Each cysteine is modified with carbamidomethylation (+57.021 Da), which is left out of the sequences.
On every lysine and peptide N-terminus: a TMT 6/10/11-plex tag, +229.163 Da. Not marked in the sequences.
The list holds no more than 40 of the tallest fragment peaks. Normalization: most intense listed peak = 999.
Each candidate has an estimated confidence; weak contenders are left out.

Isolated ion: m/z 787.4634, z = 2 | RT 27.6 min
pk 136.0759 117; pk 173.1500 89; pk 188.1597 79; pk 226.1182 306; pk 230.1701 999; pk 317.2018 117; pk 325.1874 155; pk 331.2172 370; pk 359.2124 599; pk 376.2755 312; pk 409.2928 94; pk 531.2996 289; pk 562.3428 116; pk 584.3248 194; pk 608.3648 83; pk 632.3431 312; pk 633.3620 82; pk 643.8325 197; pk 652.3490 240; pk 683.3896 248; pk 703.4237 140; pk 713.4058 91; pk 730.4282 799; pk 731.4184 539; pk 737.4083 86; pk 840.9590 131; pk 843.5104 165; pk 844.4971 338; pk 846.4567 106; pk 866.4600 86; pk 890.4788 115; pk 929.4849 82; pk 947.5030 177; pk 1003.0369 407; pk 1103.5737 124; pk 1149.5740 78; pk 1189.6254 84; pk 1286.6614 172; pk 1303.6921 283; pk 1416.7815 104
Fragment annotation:
226.12,int. PAG
230.17,tag ion
317.20,b1
376.28,y1
531.30,b3
562.34,y3
632.34,b4
713.41,b5-H2O
730.43,y5
731.42,b5
843.51,y6
844.50,b6
Best hit: SVDTVIPAGEK
Est. probability: 99%
Theoretical neutral mass: 1572.9129 Da
Explained intensity: 48%
Cleavages seen: 7 of 10
Species: Homo sapiens
Precursor neutral mass: 1572.912 Da
Specificity: one end was not made by the enzyme
Residues whose order the peaks leave open: V2-D3, P7-A8, G9-E10

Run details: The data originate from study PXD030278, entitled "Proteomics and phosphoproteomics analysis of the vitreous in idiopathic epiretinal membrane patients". The sample comes from Homo sapiens. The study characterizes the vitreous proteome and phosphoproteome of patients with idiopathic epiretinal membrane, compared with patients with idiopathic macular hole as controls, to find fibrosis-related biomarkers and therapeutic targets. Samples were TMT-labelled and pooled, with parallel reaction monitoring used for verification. Experimental condition: material: vitreous humor. Enzyme used for proteolysis: trypsin. Run on Orbitrap Exploris 480, fragmented with HCD.